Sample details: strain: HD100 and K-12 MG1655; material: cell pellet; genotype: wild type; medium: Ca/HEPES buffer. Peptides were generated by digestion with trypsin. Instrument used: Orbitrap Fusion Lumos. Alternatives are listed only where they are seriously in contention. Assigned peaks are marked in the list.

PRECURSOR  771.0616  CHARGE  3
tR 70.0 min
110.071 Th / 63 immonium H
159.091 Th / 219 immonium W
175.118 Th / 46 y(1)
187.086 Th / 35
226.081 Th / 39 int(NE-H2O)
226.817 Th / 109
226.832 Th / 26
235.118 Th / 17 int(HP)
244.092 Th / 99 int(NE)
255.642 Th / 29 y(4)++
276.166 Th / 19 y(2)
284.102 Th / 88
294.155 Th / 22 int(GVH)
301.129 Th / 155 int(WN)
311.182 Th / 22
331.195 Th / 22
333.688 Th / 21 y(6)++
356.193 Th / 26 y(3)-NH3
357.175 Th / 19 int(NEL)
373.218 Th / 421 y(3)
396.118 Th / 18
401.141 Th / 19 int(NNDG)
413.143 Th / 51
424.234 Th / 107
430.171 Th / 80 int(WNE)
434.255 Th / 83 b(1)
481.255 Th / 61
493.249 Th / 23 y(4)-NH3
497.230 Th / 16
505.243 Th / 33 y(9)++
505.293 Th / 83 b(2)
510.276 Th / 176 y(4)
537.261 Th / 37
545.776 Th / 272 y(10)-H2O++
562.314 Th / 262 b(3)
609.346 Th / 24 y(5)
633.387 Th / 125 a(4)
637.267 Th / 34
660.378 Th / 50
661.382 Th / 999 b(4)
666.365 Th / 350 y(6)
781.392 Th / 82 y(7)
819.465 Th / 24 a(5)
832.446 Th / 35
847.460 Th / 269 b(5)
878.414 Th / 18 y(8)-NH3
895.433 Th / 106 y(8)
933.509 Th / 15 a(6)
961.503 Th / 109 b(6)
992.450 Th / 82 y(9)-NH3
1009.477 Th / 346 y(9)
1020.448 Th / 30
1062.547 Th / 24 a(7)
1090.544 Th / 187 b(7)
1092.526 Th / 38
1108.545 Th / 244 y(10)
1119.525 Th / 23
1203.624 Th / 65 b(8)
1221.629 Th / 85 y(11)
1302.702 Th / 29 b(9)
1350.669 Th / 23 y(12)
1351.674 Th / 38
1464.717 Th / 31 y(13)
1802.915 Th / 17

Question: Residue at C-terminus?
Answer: R, arginine.

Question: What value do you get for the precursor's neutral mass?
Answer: The neutral mass is 2310.163 Da, from (m/z − 1.00728) × 3.

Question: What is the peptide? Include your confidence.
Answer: [TMTpro]-EAGVWNELVNNDGVHPTR (99%)